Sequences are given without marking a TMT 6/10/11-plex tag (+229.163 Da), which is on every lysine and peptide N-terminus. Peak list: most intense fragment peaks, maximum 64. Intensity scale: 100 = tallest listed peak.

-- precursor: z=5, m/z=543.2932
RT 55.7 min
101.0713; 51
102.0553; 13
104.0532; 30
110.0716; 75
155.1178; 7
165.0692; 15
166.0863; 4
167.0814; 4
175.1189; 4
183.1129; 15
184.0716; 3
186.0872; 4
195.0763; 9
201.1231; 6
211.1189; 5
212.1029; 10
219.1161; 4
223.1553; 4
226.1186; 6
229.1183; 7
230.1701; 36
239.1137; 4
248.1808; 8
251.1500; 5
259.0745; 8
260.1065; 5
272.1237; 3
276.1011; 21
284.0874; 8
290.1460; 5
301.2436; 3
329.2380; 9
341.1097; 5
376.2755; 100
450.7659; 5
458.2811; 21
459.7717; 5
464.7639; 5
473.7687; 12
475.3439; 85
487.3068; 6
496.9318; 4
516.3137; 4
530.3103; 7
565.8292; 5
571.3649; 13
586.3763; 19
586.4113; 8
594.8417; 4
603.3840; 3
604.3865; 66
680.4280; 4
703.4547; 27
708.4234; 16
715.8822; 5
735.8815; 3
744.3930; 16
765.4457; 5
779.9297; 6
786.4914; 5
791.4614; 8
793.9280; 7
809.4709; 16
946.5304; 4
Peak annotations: 101.0713 [immonium Q], 102.0553 [immonium E], 104.0532 [immonium M], 110.0716 [immonium H], 186.0872 [GQ internal], 201.1231 [VE-CO internal], 211.1189 [HT-CO internal], 223.1553 [LH-CO internal], 229.1183 [VE internal], 230.1701 [intact tag], 239.1137 [HT internal], 251.1500 [LH internal], 301.2436 [a1], 329.2380 [b1], 376.2755 [y1], 458.2811 [b2], 464.7639 [b6-H2O^2], 473.7687 [b6^2], 475.3439 [y2], 530.3103 [b7^2], 565.8292 [b8^2], 571.3649 [b3], 586.3763 [y3-H2O], 604.3865 [y3], 680.4280 [a4], 703.4547 [y4], 708.4234 [b4], 715.8822 [b11^2], 735.8815 [b12-NH3^2], 744.3930 [b12^2], 786.4914 [y5-CH4SO], 791.4614 [b5-H2O], 809.4709 [b5], 946.5304 [b6]
Leading candidate: VELHTHLAGQDGIMQ[Deamidated]M[Oxidation]VEVK at M+2 [possible, 60%]; else VELHTHLAGQDGIM[Oxidation]QMVEVK at M+3 [unlikely, 20%]; else VELHTHLAGQDGIMQM[Oxidation]VEVK at M+3 [unlikely, 10%]
Source protein: Copper chaperone PCu(A)C (D1114_16400, A0AAX1UHT2)
Organism: Cereibacter sphaeroides
Precursor neutral mass: 2711.430 Da (M+2 peak)

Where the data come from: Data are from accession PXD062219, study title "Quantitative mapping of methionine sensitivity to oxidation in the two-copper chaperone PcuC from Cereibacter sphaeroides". Taxonomy: Cereibacter sphaeroides. Sample conditions: material: purified recombinant protein (PcuC). The peptides come from proteins digested with trypsin. Spectra from Q Exactive.